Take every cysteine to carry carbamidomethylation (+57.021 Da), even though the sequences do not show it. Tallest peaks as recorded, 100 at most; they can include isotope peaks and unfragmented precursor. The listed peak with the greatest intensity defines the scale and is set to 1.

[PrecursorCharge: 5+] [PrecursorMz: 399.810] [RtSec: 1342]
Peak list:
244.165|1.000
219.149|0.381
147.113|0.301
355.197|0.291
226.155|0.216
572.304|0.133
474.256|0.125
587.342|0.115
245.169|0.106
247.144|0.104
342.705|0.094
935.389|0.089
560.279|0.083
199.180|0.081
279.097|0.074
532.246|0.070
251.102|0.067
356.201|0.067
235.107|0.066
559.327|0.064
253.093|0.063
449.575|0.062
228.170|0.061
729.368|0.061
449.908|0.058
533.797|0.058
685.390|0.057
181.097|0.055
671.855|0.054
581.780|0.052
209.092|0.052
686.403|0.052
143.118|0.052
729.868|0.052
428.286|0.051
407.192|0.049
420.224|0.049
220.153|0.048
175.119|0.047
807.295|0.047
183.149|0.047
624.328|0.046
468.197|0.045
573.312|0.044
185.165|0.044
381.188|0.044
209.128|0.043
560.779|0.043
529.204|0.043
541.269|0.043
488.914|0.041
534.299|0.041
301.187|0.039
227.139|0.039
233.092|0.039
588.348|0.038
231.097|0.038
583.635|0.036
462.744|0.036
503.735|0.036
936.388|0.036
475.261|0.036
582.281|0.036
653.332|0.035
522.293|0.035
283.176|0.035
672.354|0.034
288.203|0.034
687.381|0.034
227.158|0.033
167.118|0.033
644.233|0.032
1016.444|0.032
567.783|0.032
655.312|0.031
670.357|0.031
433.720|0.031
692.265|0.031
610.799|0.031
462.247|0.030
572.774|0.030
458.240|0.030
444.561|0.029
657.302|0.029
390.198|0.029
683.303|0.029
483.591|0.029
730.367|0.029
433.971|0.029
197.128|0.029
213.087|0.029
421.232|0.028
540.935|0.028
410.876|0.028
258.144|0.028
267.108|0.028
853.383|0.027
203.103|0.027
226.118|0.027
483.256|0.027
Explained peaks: 244.165 y2, 219.149 a2, 147.113 y1, 355.197 y3-18, 226.155 y2-18, 474.256 y4, 587.342 y5, 245.169 y2 13C, 247.144 b2, 279.097 internal-YD, 251.102 internal-YD-28, 356.201 y3-18 13C, 253.093 internal-HD, 228.170 internal-VK, 729.368 y12^2, 533.797 y9^2, 671.855 y11^2, 686.403 y6, 729.868 y12^2 13C, 407.192 internal-KYD, 220.153 a2 13C, 381.188 internal-HDK, 529.204 internal-DFEH, 541.269 y13^3 13C, 534.299 y9^2 13C, 227.139 y2-17, 588.348 y5 13C, 231.097 internal-TE, 583.635 y14^3, 475.261 y4 13C, 653.332 b5, 672.354 y11^2 13C, 227.158 y2-18 13C, 655.312 b10^2, 730.367 y12^2 13C2, 213.087 internal-TE-18, 540.935 y13^3, 267.108 internal-EH, 203.103 internal-TE-28
Best candidate: FVKYDFEHDKVLTEPK
Reliability: near certain
Formula: C94H139N21O27
Intensity explained: 60%
Bonds covered: 10 of 15
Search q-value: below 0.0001
Source protein: Extracellular protein (VSAL_II0252, B6EQM9)
Measured neutral mass: 1994.014 Da
Residues the ladder does not order: F1-V2, F6-E7, H8-K10, T13-E14

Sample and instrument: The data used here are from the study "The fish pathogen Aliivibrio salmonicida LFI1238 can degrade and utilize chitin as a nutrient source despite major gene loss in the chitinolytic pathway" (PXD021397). Species of origin: Aliivibrio salmonicida LFI1238. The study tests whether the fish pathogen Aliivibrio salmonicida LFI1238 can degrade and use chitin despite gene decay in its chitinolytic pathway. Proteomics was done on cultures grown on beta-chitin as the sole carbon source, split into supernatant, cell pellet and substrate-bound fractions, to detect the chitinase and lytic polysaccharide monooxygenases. Digestion of the proteins employed trypsin. MS/MS on Q Exactive, fragmentation by HCD.